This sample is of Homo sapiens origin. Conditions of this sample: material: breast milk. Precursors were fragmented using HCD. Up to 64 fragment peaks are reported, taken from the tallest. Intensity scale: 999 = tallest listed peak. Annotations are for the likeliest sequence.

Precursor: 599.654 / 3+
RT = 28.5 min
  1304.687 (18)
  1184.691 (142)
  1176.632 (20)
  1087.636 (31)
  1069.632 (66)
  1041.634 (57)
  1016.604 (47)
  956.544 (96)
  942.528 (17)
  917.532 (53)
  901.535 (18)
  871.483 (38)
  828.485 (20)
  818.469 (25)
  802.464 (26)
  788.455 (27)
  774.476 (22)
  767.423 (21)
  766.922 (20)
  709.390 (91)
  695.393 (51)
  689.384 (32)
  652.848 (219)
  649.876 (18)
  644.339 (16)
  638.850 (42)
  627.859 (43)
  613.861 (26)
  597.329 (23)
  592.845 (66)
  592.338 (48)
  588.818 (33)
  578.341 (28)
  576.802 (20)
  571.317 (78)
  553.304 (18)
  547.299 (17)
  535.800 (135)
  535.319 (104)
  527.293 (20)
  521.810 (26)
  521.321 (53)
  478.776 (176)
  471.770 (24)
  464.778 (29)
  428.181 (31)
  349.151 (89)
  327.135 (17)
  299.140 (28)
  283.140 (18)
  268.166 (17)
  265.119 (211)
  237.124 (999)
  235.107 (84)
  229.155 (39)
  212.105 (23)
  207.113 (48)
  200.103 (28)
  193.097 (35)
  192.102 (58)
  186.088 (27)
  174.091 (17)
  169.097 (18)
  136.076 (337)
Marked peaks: 229.155 y2 +IP; 818.469 y7; 917.532 y8 +V; 1016.604 y9 +V; 1087.636 y10 +A; 1184.691 y11 +P; 592.845 y11^2+; 649.876 y12^2+ +N; 766.922 y14^2+ +YA; 265.119 b2 +TY; 428.181 b3 +Y; 237.124 a2; 169.097 internal PA; 186.088 internal AN; 200.103 internal AQ; 207.113 internal YA-CO; 212.105 internal NP; 235.107 internal YA; 268.166 internal PAV; 283.140 internal ANP; 299.140 internal YY-CO; 327.135 internal YY; 349.151 internal YAN; 547.299 internal PHAQI; 136.076 imm. Y; 767.423 y14^2+ iso1
Candidate: TYYANPAVVRPHAQIP (0.99)
PTMs: none
Chemical formula: C83H125N23O22
Explained intensity: 57%
Bonds covered: 9 of 15
From protein: Kappa-casein (CSN3, P07498)
Protein positions: 79-94
Measured neutral mass: 1795.940 Da
Stretches of unproven order: T1-Y2, R10-Q14, I15-P16